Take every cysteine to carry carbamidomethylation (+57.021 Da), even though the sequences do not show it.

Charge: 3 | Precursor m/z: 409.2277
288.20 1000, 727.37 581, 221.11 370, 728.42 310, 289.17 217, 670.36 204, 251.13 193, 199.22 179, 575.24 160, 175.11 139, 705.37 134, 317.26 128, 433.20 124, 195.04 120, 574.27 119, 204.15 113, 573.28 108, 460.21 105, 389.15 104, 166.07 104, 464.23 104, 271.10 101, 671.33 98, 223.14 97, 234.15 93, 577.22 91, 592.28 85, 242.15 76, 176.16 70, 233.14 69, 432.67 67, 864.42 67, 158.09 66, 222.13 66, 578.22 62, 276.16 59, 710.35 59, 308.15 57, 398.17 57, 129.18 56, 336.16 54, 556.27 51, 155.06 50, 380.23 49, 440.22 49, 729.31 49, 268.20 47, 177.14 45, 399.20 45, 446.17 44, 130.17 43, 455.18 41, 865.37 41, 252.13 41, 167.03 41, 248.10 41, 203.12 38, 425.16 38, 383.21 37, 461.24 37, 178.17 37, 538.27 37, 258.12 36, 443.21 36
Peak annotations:
y1: 175.11
y2: 288.20
y4: 460.21
y5: 573.28
y6: 670.36
y7: 727.37
y8: 864.42
y8++: 433.20
b5: 556.27
y1-NH3: 158.09
y2-NH3: 271.10
y4-NH3: 443.21
y7-NH3: 710.35
b5-H2O: 538.27
a2: 221.11
y4 iso1: 461.24
y6 iso1: 671.33
y7 iso1: 728.42
y8 iso1: 865.37
Candidate: TFIHGPLGDLR
Certainty: very strong
Other candidates: n/a
Chemical formula: C56H88N16O15
Calculated monoisotopic mass: 1224.6615 Da
Precursor error: -0.2 ppm
Share of listed intensity explained: 50%
Bonds covered: 7 of 10
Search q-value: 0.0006
Protein match: Photosystem II protein PsbQ (Tery_1794, Q114M1)
Precursor neutral mass: 1224.661 Da
Order not fixed by the main ion series: T1-I3, G8-D9

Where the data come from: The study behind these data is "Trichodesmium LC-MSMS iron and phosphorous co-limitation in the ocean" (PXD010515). Organism(s): Trichodesmium erythraeum IMS101. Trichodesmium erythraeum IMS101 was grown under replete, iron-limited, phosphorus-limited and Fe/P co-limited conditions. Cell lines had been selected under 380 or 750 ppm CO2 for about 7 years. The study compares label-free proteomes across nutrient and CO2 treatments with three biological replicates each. The sample: strain: IMS101. The peptides come from proteins digested with trypsin. Note that the instrument was Orbitrap Fusion. Fragment m/z values are accurate only to about 0.5.